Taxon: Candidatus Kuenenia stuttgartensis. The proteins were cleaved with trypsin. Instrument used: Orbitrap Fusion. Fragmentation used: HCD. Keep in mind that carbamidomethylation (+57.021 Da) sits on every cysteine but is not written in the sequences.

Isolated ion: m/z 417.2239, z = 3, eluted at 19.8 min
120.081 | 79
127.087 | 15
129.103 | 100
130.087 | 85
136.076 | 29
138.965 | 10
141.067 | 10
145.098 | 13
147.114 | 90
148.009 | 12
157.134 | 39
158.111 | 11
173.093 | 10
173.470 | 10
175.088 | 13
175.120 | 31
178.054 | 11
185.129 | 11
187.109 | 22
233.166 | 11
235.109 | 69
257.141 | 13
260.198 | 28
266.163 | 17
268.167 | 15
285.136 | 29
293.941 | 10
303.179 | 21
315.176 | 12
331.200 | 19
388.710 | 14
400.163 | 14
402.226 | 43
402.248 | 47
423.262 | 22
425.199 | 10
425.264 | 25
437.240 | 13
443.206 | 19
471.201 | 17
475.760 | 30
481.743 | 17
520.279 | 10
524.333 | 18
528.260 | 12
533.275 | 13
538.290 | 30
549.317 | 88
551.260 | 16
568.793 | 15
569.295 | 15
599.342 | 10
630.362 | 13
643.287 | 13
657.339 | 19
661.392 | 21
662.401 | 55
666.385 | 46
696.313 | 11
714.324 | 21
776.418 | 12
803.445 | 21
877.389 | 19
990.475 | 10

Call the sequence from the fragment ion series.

Taking the precursor at m/z 417.2239 with its charge of 3+, we get a neutral mass of 1248.650 Da.

y ions in order from the C-terminus, measured from water plus a proton (19.018):
y1 147.114: +128.096 = K
y2 260.198: +113.084 = L/I
y3 423.262: +163.064 = Y
y4 538.290: +115.028 = D
y5 666.385: +128.095 = K
y6 803.445: +137.060 = H
Whole peptide (MH+) minus the last y ion: 446.21 = a stretch of undetermined residues

Here is the b series, read from the N-terminus and starting from a proton (1.007):
b2 185.129: +184.122 = a gap consistent with A + L/I
b 990.475: +805.346 = a stretch of undetermined residues
Last b ion to whole peptide (MH+, less water): 241.17 = a gap consistent with K + L/I

b 185.129 plus y 803.445 differs from the neutral mass plus two protons by 262.09 = a gap consistent with D + F, or M + M

Result: [184.122][262.09]HKDYLK, incomplete where a mass is shown. Each L may be isoleucine.

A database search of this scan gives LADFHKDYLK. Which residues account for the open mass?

LA weighs 184.121, for the gap of 184.122.
DF weighs 262.095, for the gap of 262.09.
Peptide mass: 1248.650 Da (calculated).

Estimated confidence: near certain
Identified fragments: 120.08 = imm F, 129.10 = y1-H2O, 130.09 = y1-NH3, 136.08 = imm Y, 147.11 = y1, 157.13 = a2, 185.13 = b2, 260.20 = y2, 400.16 = DFH internal, 402.23 = y6++, 423.26 = y3, 471.20 = ADFH internal, 475.76 = y7++, 520.28 = y4-H2O, 528.26 = DFHK internal, 533.28 = y8++, 538.29 = y4, 568.79 = y9++, 569.30 = y9++ isotope, 666.39 = y5, 803.45 = y6, 990.48 = b8